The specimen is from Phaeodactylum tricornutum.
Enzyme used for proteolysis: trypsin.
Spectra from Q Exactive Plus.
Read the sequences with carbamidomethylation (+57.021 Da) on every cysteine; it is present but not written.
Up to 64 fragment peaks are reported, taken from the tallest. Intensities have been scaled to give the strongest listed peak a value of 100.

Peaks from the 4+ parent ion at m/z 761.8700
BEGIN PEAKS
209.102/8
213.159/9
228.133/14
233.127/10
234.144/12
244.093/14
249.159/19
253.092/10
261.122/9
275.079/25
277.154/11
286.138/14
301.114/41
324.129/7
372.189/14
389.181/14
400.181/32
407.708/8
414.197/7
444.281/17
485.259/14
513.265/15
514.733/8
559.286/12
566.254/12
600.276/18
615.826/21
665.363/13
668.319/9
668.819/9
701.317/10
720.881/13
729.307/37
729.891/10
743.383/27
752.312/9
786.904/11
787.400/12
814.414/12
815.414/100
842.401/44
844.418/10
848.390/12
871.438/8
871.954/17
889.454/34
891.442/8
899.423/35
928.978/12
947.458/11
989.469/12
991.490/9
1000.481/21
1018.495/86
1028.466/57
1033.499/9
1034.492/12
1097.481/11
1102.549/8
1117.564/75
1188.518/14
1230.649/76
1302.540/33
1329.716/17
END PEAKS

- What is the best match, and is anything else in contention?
  YLAHDELGECNIGDQVLVEECRPLSK
ID confidence: almost certain

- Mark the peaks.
  209.102: int. AH
213.159: int. VL
228.133: int. NI
234.144: y2
244.093: int. DQ
249.159: a2
253.092: int. HD
275.079: int. CN
277.154: b2
286.138: int. IGD
301.114: int. GDQ
324.129: int. AHD
400.181: int. NIGD
414.197: int. IGDQ
444.281: y4
514.733: b9++
559.286: y9++
600.276: b5
615.826: y10++
665.363: y11++
720.881: y12-NH3++
743.383: y6-NH3
786.904: y13++
787.400: y13++ iso1
815.414: y14++
842.401: b7
871.438: y7-H2O
871.954: y15++
889.454: y7
899.423: b8
928.978: y16++
1000.481: y8-H2O
1018.495: y8
1028.466: b9
1117.564: y9
1230.649: y10
1302.540: b11
1329.716: y11

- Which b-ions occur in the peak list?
  b2, b5, b7, b8, b9 and b11.

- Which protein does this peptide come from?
  Small ribosomal subunit protein uS17c (rps17, A0T0I8), residues 42 to 67.

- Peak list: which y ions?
  y2, y4, y7, y8, y9, y10, y11, y13, y14, y15 and y16.